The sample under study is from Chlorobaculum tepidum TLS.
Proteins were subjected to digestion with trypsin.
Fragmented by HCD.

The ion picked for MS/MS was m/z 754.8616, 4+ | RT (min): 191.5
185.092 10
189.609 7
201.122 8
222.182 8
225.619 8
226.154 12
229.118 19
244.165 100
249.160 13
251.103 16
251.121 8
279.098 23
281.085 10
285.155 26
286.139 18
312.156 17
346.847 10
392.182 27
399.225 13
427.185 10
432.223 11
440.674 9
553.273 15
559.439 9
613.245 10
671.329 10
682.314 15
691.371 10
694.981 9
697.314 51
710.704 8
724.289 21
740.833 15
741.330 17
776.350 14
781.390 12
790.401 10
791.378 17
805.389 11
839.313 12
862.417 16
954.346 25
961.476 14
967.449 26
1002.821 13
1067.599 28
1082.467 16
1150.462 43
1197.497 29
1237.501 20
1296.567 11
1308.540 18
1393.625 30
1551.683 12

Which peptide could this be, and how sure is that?
#1 GVQFMLDAVIDYLASPVDDGEVEGHDPK, confident

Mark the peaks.
y2 at 244.165, y13^2 at 697.314, y13 at 1393.625, y11 at 1197.497, int IDY at 392.182, b3 at 285.155, y9 at 967.449, int DY at 279.098, int LD at 229.118, int DAV at 286.139, int PVD at 312.156, b7 at 791.378, y14^2+i at 741.330, b8 at 862.417, int DY-CO at 251.103, y10 at 1082.467, y6 at 682.314, y14^2 at 740.833, y5 at 553.273, y15^2 at 776.350, b9 at 961.476, int LDAV at 399.225, y2-H2O at 226.154, y15 at 1551.683, y7 at 781.390, b4 at 432.223, y12 at 1296.567, y5^3 at 185.092, int PVDDGE at 613.245, int LD-CO at 201.122